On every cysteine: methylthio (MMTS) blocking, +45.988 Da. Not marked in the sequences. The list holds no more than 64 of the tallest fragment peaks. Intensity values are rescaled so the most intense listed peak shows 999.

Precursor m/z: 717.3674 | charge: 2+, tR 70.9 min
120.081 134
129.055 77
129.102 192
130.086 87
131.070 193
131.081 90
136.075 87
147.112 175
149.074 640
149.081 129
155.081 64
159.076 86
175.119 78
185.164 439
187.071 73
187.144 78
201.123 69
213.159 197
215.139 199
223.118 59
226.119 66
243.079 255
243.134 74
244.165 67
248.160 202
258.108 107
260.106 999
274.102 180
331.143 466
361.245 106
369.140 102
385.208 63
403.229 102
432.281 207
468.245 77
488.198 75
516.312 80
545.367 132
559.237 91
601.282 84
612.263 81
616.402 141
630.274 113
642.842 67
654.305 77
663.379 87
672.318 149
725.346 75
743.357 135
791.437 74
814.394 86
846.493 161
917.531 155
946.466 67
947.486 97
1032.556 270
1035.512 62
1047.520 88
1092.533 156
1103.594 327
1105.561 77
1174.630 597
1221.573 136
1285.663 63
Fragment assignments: y1 = 147.112, y2 = 248.160, y3 = 361.245, y4 = 432.281, y5 = 545.367, y6 = 616.402, y8 = 846.493, y9 = 917.531, y10 = 1032.556, y11 = 1103.594, y12 = 1174.630, b2 = 260.106, b3 = 331.143, y1-H2O = 129.102, y1-NH3 = 130.086, y13-NH3 = 1285.663, y13-H2O²⁺ = 642.842, b2-NH3 = 243.079, int. AD-CO = 159.076, int. AD = 187.071, int. IT-CO = 187.144, int. IT = 215.139, int. AAD = 258.108
Call: MQAADAQ(deam)TALAITK - firm, 98%
Bonds covered: 11 of 13
Protein: Uncharacterized protein (AXG93_399s1250, A0A176WL04)
Position in protein: 2046-2059
Organism: Marchantia polymorpha
Residues the ladder does not order: M1-Q2, Q7-T8

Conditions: The biological material was derived from Marchantia polymorpha. The proteins had been digested by trypsin. The instrument in this experiment was Orbitrap Exploris 480; ions were fragmented by HCD.